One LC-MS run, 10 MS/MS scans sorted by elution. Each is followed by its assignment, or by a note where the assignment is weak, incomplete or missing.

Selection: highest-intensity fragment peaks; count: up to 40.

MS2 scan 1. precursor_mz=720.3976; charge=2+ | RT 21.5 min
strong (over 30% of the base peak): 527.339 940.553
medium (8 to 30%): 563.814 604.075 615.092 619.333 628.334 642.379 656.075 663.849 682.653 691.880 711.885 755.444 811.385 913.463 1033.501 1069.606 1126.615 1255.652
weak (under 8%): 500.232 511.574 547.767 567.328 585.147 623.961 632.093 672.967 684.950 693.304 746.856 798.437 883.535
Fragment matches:
527.34  y5
755.44  y7 +LD
883.54  y8 +K
940.55  y9 +G
1126.62  y10 +E[Carbamidomethyl]
563.81  y10++
1255.65  y11 +E
628.33  y11++
663.85  y12++ +A
500.23  b4
798.44  b7 +GKL
913.46  b8 +D
619.33  y11-H2O++
711.89  parent-NH3++
Top hit: LAEE[Carbamidomethyl]GKLDPVVGR
Posterior probability: 70%

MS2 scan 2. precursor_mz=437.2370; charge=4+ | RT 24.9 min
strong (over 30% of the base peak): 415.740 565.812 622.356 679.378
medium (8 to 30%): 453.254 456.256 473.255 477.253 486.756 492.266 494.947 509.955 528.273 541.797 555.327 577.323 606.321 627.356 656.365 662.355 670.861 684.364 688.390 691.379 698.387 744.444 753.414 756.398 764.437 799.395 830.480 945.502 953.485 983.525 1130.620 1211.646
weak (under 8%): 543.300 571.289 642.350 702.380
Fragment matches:
830.48  y7
415.74  y7++
945.50  y8 +D
473.26  y8++
1130.62  y9 +K[Carbamidomethyl]
565.81  y9++
622.36  y10++ +L
679.38  y11++ +N
453.25  y11+++
764.44  y13++ +GI
509.96  y13+++
670.86  y11-NH3++
456.26  int. ARVE
Top hit: SMGINLK[Carbamidomethyl]DARVEVEK
Posterior probability: 40%

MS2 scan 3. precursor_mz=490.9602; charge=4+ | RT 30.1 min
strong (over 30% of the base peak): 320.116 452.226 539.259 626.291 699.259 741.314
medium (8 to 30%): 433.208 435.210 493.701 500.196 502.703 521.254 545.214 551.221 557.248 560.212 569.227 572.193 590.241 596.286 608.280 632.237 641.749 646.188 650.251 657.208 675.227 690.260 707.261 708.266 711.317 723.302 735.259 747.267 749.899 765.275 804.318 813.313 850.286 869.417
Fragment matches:
452.23  y3 +YNR
539.26  y4 +S
626.29  y5 +S
741.31  y6 +D
869.42  y7 +K
435.21  y7++
557.25  y9++ +DE
708.27  y11++ +D[Cation:Al]Y
433.21  b4
521.25  y4-H2O
608.28  y5-H2O
723.30  y6-H2O
699.26  y11-H2O++
813.31  y13-H2O++
Top hit: IGFDLDYDEKDSSYNR with an aluminium ion in place of three protons (+23.958 Da); the site is not settled
Posterior probability: 90%

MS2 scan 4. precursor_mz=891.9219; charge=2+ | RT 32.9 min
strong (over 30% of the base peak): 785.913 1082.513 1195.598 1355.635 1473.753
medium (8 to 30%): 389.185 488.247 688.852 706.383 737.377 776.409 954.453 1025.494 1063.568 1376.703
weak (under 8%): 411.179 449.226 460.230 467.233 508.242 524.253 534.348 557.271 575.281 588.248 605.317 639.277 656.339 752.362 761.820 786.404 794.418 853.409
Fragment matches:
639.28  y4
752.36  y5 +L
853.41  y6 +T
954.45  y7 +T
1025.49  y8 +A
1082.51  y9 +G
1195.60  y10 +I
1355.64  y11 +C[Carbamidomethyl]
588.25  b5
Top hit: GELQC[Carbamidomethyl]IGATTLD[Carbamidomethyl]EYR
Posterior probability: 25%
Runners-up: GELQC[Carbamidomethyl]IGATTID[Carbamidomethyl]EYR (25%); GELQC[Carbamidomethyl]IGATTLDE[Carbamidomethyl]YR (25%)

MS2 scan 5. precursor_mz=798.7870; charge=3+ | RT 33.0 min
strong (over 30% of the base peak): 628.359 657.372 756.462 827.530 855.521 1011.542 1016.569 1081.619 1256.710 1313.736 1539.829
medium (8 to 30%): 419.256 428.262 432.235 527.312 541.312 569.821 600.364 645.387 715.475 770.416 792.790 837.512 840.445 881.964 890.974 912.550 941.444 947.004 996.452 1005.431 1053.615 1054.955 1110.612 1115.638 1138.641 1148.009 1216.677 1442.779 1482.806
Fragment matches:
715.48  y6
1016.57  y8 +DE[Carbamidomethyl]
1115.64  y9 +V
1216.68  y10 +T
1313.74  y11 +P
657.37  y11++
1442.78  y12 +E
1539.83  y13 +P
770.42  y13++
432.24  b3 +RFQ
628.36  b5 +PV
756.46  b6 +K
855.52  b7 +V
428.26  b7++
1081.62  b9 +PE
541.31  b9++
840.45  b14++
890.97  b15++ +T
1011.54  b17++ +IQ
1110.61  y19-H2O++
837.51  b7-H2O
419.26  b7-H2O++
881.96  b15-H2O++
600.36  a5
827.53  a7
792.79  parent-H2O+++
Top hit: RFQPVKVPEPTVDE[Carbamidomethyl]TIQILK
Posterior probability: 40%
Runners-up: RFQPVKVPEPTVD[Carbamidomethyl]ETIQILK (30%)
Too few site-determining ions to place the modification firmly.

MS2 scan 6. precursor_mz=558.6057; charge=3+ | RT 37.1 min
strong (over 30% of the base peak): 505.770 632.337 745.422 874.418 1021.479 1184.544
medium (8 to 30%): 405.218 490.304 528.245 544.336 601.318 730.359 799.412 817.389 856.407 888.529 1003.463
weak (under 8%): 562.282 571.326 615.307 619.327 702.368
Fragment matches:
619.33  y5
730.36  y6 +E[Dehydrated]
817.39  y7 +S
874.42  y8 +G
1021.48  y9 +F
1184.54  b11
601.32  y5-H2O
856.41  y8-H2O
1003.46  y9-H2O
Top hit: ALAAYYFGSE[Dehydrated]EAMIR
Posterior probability: 30%
Runners-up: ALAAYYFGSEE[Dehydrated]AMIR (5%)
Too few site-determining ions to place the modification firmly.

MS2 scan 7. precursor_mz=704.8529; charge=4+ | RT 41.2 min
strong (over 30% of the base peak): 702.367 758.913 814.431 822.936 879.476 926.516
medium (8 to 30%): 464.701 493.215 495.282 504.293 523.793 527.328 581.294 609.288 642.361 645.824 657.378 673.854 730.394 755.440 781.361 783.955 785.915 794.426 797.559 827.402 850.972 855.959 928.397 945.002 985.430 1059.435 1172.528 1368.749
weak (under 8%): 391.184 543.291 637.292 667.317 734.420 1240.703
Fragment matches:
504.29  y4
495.28  y8++
523.79  y9++ +G
581.29  y10++ +D
645.82  y11++ +E
702.37  y12++ +L
758.91  y13++ +I
822.94  y14++ +Q
879.48  y15++ +L
945.00  y16++ +M
667.32  b6
781.36  b7 +N
391.18  b7++
928.40  b8 +M[Oxidation]
464.70  b8++
1059.44  b9 +M
1172.53  b10 +L
814.43  y14-NH3++
Top hit: AHPDVFNM[Oxidation]MLQILEDGRLTDSK[Carbamidomethyl]GR
Posterior probability: 70%

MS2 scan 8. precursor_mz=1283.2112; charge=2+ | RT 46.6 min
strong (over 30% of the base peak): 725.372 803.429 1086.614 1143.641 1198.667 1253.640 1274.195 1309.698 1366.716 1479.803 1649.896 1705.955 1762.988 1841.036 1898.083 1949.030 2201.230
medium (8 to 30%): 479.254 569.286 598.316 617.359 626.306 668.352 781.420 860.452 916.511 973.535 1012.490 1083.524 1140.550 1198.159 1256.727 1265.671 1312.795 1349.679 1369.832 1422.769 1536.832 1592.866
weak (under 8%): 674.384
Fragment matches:
617.36  y7
803.43  y9 +GE
916.51  y10 +I
1086.61  y12 +GL
1312.80  y14 +LL
1841.04  y19
2201.23  y22 +NFV
1198.16  y23++ +H[Carbamidomethyl]
626.31  b5
725.37  b6 +V
1012.49  b9 +GTE
1140.55  b10 +Q
1253.64  b11 +I
1366.72  b12 +L
1479.80  b13 +L
1536.83  b14 +G
1649.90  b15 +L
1762.99  b16 +I
1949.03  b18 +GE
1349.68  b12-NH3
598.32  a5
1274.20  parent-H2O++
1198.67  y23++ M+1
Top hit: LGH[Carbamidomethyl]NFVGTEQILLGLIGEGTGIAAK
Posterior probability: 60%
Runners-up: LGHNFVGTE[Carbamidomethyl]QILLGLIGEGTGIAAK (5%); [Carbamidomethyl]-LGHNFVGTEQILLGLIGEGTGIAAK (5%)
Too few site-determining ions to place the modification firmly.

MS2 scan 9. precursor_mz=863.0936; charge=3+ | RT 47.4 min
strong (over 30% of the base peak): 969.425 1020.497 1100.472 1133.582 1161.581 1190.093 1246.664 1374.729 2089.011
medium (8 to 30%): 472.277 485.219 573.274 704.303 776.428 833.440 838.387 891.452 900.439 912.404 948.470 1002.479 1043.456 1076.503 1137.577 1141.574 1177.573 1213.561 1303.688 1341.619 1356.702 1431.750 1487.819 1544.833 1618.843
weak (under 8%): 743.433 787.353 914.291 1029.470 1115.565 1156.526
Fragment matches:
776.43  y7
891.45  y8 +D
1020.50  y9 +E
1133.58  y10 +L
1246.66  y11 +I
1374.73  y12 +Q
1487.82  y13 +L
1618.84  y14 +M
1141.57  y19++
1190.09  y20++ +P
838.39  b7
969.43  b8 +M
485.22  b8++
1100.47  b9 +M
1213.56  b10 +L
1341.62  b11 +Q
1177.57  b20++
1002.48  y9-H2O
1115.57  y10-H2O
1356.70  y12-H2O
Top hit: AHPD[Carbamidomethyl]VFNMMLQILEDGRLTDSK
Posterior probability: 40%
Runners-up: AH[Carbamidomethyl]PDVFNMMLQILEDGRLTDSK (20%); [Carbamidomethyl]-AHPDVFNMMLQILEDGRLTDSK (5%)
Too few site-determining ions to place the modification firmly.

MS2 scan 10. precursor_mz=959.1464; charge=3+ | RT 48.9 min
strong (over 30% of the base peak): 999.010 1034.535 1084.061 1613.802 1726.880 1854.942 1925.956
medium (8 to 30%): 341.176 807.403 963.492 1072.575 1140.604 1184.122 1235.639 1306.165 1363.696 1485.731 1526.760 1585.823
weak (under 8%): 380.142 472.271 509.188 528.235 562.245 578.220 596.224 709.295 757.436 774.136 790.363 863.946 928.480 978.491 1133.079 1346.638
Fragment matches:
341.18  y3 +PD[Dehydrated]K
757.44  y6 +RFL
1072.58  y9 +ISD
1235.64  y10 +Y
1363.70  y11 +Q
1526.76  y12 +Y
1613.80  y13 +S
807.40  y13++
1726.88  y14 +L
863.95  y14++
1854.94  y15 +Q
1925.96  y16 +A
963.49  y16++
999.01  y17++ +A
1034.54  y18++ +A
1084.06  y19++ +V
1140.60  y20++ +L
1184.12  y21++ +S
1306.17  y23++ +DE
380.14  b3 +YTD
509.19  b4 +E
596.22  b5 +S
709.30  b6 +L
790.36  b7-H2O
Top hit: YTDESLVAAAQLSYQYISDRFLPD[Dehydrated]K
Posterior probability: 85%
Calculated mass: 2874.4076 Da
Matched intensity: 90%
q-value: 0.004
Taxon: Arabidopsis thaliana

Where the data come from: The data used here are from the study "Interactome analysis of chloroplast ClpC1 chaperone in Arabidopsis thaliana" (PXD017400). The sample was taken from Arabidopsis thaliana. The sample was digested using trypsin. What were the spectra measured on? Q Exactive.